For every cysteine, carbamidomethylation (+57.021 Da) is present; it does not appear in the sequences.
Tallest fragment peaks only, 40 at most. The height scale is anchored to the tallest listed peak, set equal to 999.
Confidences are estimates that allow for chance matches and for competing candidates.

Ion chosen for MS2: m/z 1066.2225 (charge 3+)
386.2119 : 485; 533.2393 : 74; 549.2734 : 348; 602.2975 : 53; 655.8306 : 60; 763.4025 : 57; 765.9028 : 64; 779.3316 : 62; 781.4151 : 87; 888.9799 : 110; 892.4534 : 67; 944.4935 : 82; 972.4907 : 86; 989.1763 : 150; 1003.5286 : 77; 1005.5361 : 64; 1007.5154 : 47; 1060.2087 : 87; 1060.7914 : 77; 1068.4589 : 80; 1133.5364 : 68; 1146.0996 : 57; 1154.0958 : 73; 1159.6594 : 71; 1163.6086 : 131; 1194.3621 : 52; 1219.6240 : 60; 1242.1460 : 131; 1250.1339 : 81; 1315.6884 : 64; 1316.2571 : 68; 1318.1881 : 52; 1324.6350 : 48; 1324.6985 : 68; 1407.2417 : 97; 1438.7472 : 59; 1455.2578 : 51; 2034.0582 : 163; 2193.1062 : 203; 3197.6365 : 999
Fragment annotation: y3 386.2119, y4 549.2734, y6 763.4025, y7 892.4534, y8 1005.5361, y10 1163.6086, y11 2+ 655.8306, y12 1438.7472, b7 602.2975, b20 2034.0582, b26 2+ 1324.6985, b12-NH3 1133.5364, b26-H2O 2+ 1315.6884, precursor-H2O 3+ 1060.2087
Shortlist:
1. VGSGGIMLPNHSPLVVAEQFGTLETLYPNR 90%
Modified residues: none
Calculated monoisotopic mass: 3195.6387 Da
Mass error: +2.2 ppm
Bonds covered: 9 of 29
Observed mass: 3195.646 Da

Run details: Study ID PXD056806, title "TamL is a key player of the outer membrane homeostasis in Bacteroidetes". Species of origin: Flavobacterium johnsoniae. The sample: medium: CYE medium. The peptides come from proteins digested with trypsin. Run on timsTOF Pro.